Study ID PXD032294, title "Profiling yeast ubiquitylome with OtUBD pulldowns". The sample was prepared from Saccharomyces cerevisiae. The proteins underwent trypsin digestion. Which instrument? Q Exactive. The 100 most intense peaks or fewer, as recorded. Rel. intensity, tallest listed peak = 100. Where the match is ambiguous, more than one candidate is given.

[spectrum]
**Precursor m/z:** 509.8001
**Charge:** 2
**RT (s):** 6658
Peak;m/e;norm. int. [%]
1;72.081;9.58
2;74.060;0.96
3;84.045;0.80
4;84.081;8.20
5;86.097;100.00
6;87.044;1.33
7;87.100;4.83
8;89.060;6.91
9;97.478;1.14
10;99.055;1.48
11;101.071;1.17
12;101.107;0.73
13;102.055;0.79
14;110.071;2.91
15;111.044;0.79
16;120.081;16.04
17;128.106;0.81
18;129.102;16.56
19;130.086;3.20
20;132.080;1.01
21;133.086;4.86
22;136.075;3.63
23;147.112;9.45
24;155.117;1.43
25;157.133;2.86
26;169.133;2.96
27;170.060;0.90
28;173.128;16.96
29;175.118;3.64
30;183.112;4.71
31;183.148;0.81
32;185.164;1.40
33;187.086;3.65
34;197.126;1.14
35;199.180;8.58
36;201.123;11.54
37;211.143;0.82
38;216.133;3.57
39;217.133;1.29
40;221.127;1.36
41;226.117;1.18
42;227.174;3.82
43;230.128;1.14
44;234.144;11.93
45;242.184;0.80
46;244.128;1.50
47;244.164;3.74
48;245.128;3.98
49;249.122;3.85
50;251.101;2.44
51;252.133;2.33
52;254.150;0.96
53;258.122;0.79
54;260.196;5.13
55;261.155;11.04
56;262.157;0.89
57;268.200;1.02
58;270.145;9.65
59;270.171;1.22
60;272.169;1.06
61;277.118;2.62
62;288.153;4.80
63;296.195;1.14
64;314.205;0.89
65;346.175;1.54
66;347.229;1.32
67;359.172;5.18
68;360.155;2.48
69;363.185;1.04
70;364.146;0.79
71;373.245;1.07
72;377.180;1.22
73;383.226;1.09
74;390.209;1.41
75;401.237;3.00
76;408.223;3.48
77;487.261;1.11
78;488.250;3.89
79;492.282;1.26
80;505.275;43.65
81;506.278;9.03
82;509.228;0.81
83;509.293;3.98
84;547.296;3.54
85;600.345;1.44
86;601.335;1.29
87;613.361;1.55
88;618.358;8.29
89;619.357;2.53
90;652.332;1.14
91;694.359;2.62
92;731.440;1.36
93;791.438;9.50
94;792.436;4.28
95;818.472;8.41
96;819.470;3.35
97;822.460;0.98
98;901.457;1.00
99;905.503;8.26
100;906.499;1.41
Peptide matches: {"ISSLLPFNK": "99%"}
Modified residues: none
Molecular formula: C48H79N11O13
Precursor mass error: -0.2 ppm
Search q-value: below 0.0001
Protein match: Mitochondrial import inner membrane translocase subunit TIM54 (TIM54, P47045)
Organism: Saccharomyces cerevisiae
Assignments: {"84.081": "immonium K-17", "86.097": "immonium L/I", "87.100": "immonium L/I 13C", "101.107": "immonium K", "120.081": "immonium F", "129.102": "y(1)-18", "130.086": "y(1)-17", "147.112": "y(1)", "173.128": "a(2)", "183.112": "b(2)-18", "183.148": "internal LP-28", "199.180": "internal LL-28", "201.123": "b(2)", "211.143": "internal LP", "217.133": "internal PF-28", "227.174": "internal LL", "244.128": "y(2)-17", "245.128": "internal PF", "261.155": "y(2)", "262.157": "y(2) 13C", "270.145": "b(3)-18", "288.153": "b(3)", "296.195": "internal SLL-18", "314.205": "internal SLL", "359.172": "internal PFN", "373.245": "a(4)", "383.226": "b(4)-18", "390.209": "y(3)-18", "401.237": "b(4)", "408.223": "y(3)", "487.261": "y(4)-18", "488.250": "y(4)-17", "505.275": "y(4)", "506.278": "y(4) 13C", "601.335": "y(5)-17", "618.358": "y(5)", "619.357": "y(5) 13C", "731.440": "y(6)", "818.472": "y(7)", "819.470": "y(7) 13C", "905.503": "y(8)", "906.499": "y(8) 13C"}